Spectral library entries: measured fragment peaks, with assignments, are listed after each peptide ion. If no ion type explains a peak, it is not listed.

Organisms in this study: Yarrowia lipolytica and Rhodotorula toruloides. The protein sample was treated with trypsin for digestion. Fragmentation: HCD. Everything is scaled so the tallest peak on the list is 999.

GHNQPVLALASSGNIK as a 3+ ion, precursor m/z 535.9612
110.071 90 immonium H
129.101 85 y1-H2O
130.086 42 y1-NH3
147.112 96 y1
267.624 93 b5^2+
303.161 174 y6^2+
317.159 147 b6^2+
330.167 73 y7-NH3^2+
338.680 116 y7^2+
373.700 229 b7^2+
386.221 55 y8-H2O^2+
386.707 72 y8-NH3^2+
395.222 279 y8^2+
400.704 70 b8-NH3^2+
409.219 537 b8^2+
431.261 117 y4
437.187 225 b4
465.761 167 b9^2+
501.280 87 b10^2+
518.291 202 y5
534.236 50 b5
605.325 808 y6
633.308 184 b6
658.350 97 y7-H2O
676.362 999 y7
746.395 235 b7
789.444 408 y8
817.430 792 b8
860.481 360 y9
930.519 114 b9
973.563 237 y10
Probability: 0.99